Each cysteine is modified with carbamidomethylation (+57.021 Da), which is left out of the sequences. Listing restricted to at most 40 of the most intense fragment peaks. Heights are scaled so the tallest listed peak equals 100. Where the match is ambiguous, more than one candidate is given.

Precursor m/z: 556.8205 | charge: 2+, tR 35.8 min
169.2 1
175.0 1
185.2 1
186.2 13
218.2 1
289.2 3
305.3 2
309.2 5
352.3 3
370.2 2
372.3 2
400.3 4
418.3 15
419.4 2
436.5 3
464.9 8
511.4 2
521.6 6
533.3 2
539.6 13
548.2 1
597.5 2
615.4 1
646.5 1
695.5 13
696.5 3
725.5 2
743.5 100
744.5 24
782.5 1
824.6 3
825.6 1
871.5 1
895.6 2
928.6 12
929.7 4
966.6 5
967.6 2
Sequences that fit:
  ALGKPIDEAAK 0.99
Monoisotopic mass: 1111.6237 Da | Mass error: +2.4 ppm | Backbone bonds with an ion: 8 of 10 | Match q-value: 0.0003
Peak assignments: 218.2 = y2 | 289.2 = y3 | 352.3 = b4-H2O | 372.3 = y7++ | 400.3 = y4-H2O | 418.3 = y4 | 419.4 = y4 isotope | 436.5 = y8++ | 464.9 = y9++ | 521.6 = y10++ | 695.5 = b7 | 696.5 = b7 isotope | 743.5 = y7 | 744.5 = y7 isotope | 824.6 = b8 | 825.6 = b8 isotope | 895.6 = b9 | 928.6 = y9 | 929.7 = y9 isotope | 966.6 = b10 | 967.6 = b10 isotope

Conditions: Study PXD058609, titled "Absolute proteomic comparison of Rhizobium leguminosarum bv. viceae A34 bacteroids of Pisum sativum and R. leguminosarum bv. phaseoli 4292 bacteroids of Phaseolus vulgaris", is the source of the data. Experimental condition: material: root nodule bacteroids. Cleavage enzyme: trypsin. Spectra from LTQ Orbitrap, fragmentation method CID. Low-resolution MS/MS; allow 0.5 m/z on fragment masses.